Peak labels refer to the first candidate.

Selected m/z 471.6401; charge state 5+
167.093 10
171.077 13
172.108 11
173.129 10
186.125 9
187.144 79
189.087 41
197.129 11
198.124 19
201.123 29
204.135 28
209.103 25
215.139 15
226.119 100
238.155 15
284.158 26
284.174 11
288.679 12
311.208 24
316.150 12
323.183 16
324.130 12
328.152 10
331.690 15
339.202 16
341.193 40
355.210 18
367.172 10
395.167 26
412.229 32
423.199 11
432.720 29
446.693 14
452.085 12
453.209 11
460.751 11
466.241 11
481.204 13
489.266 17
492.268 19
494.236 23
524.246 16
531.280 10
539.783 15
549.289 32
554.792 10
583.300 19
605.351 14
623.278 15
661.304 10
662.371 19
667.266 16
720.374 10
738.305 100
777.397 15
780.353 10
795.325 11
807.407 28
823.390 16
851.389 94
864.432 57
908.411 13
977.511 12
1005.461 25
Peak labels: internal ST-H2O at 171.077, internal LS-CO at 173.129, internal TL-CO at 187.144, internal ST at 189.087, internal TL-H2O at 197.129, internal LS at 201.123, internal HA at 209.103, internal TL at 215.139, internal PGA at 226.119, internal LSD at 316.150, y2-H2O at 323.183, internal ADH at 324.130, y5++ at 331.690, internal LPGA at 339.202, y2 at 341.193, a4 at 367.172, b4 at 395.167, y3 at 412.229, internal ADHV at 423.199, y7++ at 432.720, internal SDLH at 453.209, a5 at 466.241, internal DHVE at 481.204, y8++ at 489.266, b5 at 494.236, y4-H2O at 531.280, y9++ at 539.783, y4 at 549.289, y10++ at 583.300, b6 at 623.278, y5 at 662.371, b7 at 738.305, y6 at 777.397, a8 at 823.390, b8 at 851.389, y7 at 864.432, y8 at 977.511, b10 at 1005.461
Top candidate: AADHVEDLPGALSTLSDLHAH[Carbamidomethyl]K (50%); AADHVEDLPGALSTLSDLHAHK[Carbamidomethyl] (20%)
The site of the modification is ambiguous.
Observed mass: 2353.164 Da

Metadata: The biological material was derived from Rattus norvegicus. Protease: trypsin. Mass spectrometer used: Q Exactive HF-X.